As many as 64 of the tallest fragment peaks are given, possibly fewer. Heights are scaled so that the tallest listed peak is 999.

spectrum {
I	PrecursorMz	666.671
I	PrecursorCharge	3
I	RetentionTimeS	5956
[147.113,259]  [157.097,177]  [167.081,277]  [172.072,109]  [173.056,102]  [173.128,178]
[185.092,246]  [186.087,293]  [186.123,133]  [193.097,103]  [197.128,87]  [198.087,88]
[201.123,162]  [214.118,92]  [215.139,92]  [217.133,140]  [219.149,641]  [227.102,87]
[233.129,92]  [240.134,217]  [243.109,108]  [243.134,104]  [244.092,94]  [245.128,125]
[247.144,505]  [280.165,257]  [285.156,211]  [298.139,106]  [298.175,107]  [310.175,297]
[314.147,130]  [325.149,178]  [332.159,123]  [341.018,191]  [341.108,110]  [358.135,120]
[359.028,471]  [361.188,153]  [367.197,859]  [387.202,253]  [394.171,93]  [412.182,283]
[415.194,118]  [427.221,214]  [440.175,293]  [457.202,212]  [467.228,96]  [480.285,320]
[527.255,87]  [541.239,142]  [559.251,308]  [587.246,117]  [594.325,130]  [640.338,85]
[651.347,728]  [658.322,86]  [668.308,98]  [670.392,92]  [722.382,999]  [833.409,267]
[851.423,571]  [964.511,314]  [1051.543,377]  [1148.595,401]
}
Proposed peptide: GDANVFVFPSLEAGNIGYK, 99%
Elemental formula: C92H136N22O28
Intensity explained: 76%
Bond coverage: 15 of 18
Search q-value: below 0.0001
Source protein: Phosphate acetyltransferase (pta, A0A0B6AW92)
Position in protein: 259-277
Species: Priestia megaterium
Observed mass: 1996.991 Da
Residues whose order the peaks leave open: G1-D2, F6-F8
Peak labels:
| m/z | ion |
|---|---|
| 147.113 | y1 |
| 157.097 | PS-CO internal |
| 167.081 | PS-H2O internal |
| 172.072 | GN internal |
| 173.056 | b2 |
| 173.128 | SL-CO internal |
| 185.092 | PS internal |
| 186.087 | AN internal |
| 186.123 | NV-CO internal |
| 201.123 | SL internal |
| 214.118 | NV internal |
| 215.139 | LE-CO internal |
| 217.133 | FP-CO internal |
| 219.149 | VF-CO internal |
| 243.109 | AGN internal |
| 243.134 | LE internal |
| 244.092 | b3 |
| 245.128 | FP internal |
| 247.144 | VF internal |
| 280.165 | PSL-H2O internal |
| 285.156 | ANV internal |
| 298.175 | PSL internal |
| 310.175 | y2 |
| 332.159 | FPS internal |
| 341.108 | b4-NH3 |
| 358.135 | b4 |
| 361.188 | NVF internal |
| 367.197 | y3 |
| 427.221 | PSLE internal |
| 440.175 | b5-NH3 |
| 457.202 | b5 |
| 480.285 | y4 |
| 587.246 | b6-NH3 |
| 594.325 | y5 |
| 651.347 | y6 |
| 722.382 | y7 |
| 833.409 | y8-H2O |
| 851.423 | y8 |
| 964.511 | y9 |
| 1051.543 | y10 |
| 1148.595 | y11 |

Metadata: The sample was sourced from Priestia megaterium NBRC 15308 = ATCC 14581. Experimental condition: strain: NBRC 15308 (ATCC 14581). Digestion protease: trypsin. What were the spectra measured on? Q Exactive.